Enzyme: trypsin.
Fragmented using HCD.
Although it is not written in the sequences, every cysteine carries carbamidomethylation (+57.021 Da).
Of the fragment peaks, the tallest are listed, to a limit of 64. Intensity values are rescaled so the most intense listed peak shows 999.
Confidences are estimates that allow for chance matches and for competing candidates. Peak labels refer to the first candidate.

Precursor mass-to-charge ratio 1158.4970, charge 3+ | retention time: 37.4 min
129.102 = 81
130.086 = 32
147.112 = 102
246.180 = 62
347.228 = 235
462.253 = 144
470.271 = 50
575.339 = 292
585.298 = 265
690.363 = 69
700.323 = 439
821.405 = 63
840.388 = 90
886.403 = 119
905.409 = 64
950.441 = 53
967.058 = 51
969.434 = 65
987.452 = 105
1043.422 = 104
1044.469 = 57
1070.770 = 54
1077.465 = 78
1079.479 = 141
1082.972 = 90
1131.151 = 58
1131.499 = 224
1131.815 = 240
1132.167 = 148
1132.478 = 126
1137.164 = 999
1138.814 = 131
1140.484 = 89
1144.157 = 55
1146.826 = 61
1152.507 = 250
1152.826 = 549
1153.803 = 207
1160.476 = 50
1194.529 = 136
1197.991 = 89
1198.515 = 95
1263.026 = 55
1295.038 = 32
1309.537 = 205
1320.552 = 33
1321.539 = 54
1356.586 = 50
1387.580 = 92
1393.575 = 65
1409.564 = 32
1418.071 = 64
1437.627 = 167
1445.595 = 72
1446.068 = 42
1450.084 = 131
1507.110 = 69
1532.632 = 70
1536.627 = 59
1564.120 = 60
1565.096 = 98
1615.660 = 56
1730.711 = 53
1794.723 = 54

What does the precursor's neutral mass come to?
The m/z less the proton mass (1.00728), all multiplied by 3, is 3472.469 Da.

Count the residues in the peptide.
The peptide is 29 residues long.

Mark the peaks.
y1 at 147.112, y2 at 246.180, y3 at 347.228, y4 at 462.253, y5 at 575.339, y6 at 690.363, y7 at 821.405, y8 at 950.441, y9 at 1079.479, y10 at 1194.529, y11 at 1309.537, y12 at 1437.627, y14^2+ at 840.388, y16^2+ at 969.434, y18^2+ at 1077.465, y23^2+ at 1387.580, b4 at 470.271, b5 at 585.298, b6 at 700.323, b7 at 886.403, b8 at 987.452, b9 at 1044.469, b11 at 1320.552, b13 at 1536.627, b15 at 1794.723, b18^2+ at 1082.972, b19^2+ at 1140.484, b20^2+ at 1197.991, b24^2+ at 1450.084, b26^2+ at 1564.120, y1-18 at 129.102, y1-17 at 130.086, b15-64 at 1730.711, parent-64^3+ at 1137.164, parent-18^3+ at 1152.507, parent-17^3+ at 1152.826

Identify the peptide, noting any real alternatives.
RLAEDDWTGM(ox)ESEEENKKDDEEMDIDTVK
Match confidence: 99%

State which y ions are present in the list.
y1, y2, y3, y4, y5, y6, y7, y8, y9, y10, y11, y12, y14, y16, y18 and y23.

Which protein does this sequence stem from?
Snurportin-1 (SNUPN, O95149), residues 64 to 92.

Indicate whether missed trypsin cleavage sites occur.
No cut occurred after R1, K17 and K18, so the count is 3.